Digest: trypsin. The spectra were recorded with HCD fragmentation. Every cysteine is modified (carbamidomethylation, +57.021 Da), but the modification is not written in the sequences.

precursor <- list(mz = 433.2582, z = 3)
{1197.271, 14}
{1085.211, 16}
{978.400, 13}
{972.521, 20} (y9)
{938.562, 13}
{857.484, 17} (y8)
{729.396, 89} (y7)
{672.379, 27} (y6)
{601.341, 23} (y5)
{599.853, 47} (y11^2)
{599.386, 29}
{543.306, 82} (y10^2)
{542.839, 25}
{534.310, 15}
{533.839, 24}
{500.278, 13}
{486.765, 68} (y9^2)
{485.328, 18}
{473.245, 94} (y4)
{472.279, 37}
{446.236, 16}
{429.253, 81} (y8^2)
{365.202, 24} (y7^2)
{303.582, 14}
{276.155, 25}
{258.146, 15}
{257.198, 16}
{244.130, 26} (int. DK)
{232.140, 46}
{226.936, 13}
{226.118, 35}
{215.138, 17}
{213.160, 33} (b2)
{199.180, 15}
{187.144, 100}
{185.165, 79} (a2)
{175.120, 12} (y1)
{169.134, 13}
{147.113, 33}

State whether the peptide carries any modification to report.
Nope.

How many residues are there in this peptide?
Its length is 12 residues.

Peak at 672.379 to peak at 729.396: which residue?
They sit 57.017 apart, and that matches glycine (G) (residue mass 57.021).

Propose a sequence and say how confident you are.
VLLDKGAKPNSR - 99%

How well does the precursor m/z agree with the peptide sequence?
The mass error is +1.1 ppm, as the calculated m/z is 433.2577.

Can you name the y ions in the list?
y1, y4, y5, y6, y7, y8, y9, y10 and y11.

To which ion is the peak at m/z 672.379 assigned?
m/z 672.379 is due to y6, that is, the last 6 residues (AKPNSR), charge 1+.